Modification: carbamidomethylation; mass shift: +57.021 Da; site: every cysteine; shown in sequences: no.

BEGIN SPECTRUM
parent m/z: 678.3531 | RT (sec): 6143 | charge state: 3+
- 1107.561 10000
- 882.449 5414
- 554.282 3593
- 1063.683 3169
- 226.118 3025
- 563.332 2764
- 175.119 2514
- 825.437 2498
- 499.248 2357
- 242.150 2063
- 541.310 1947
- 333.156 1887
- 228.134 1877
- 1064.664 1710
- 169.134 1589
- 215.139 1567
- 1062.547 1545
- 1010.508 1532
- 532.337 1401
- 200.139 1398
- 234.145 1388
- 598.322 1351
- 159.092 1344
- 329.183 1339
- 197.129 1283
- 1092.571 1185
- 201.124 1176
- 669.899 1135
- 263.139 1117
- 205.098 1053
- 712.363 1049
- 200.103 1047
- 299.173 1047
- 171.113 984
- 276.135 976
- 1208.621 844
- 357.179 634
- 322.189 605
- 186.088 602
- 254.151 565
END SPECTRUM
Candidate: ADIQAVNITPQGFDLQFR
Probability correct: 0.99
Mods: none
Molecular formula: C91H141N25O28
Mass error: -0.2 ppm
Cleavages seen: 10 of 17
Observed mass: 2032.037 Da
Order taken from the database: A1-A5, I8-T9, F13-D14, L15-Q16
Identified fragments:
171.113	int AV
175.119	y1
186.088	int QG
197.129	int IT-H2O
200.103	int QA
200.139	int NI-CO
205.098	int GF
215.139	int IT
226.118	int PQ
228.134	int NI
242.150	int IQ
276.135	int QF
299.173	int QAV
322.189	y2
329.183	int NIT
333.156	int QGF
357.179	int DIQ
499.248	b5
554.282	y9++
563.332	y4
598.322	b6
712.363	b7
882.449	y7
1010.508	y8
1107.561	y9
1208.621	b12

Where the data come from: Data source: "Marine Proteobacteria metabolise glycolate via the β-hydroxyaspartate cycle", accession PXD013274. The sample was taken from Paracoccus denitrificans PD1222. Experimental condition: strain: PD1222; material: cells; time: mid-exponential phase; extract: SDS lysate, tryptic peptides (SP3). Peptides were generated by digestion with trypsin. The spectra were recorded on Q Exactive.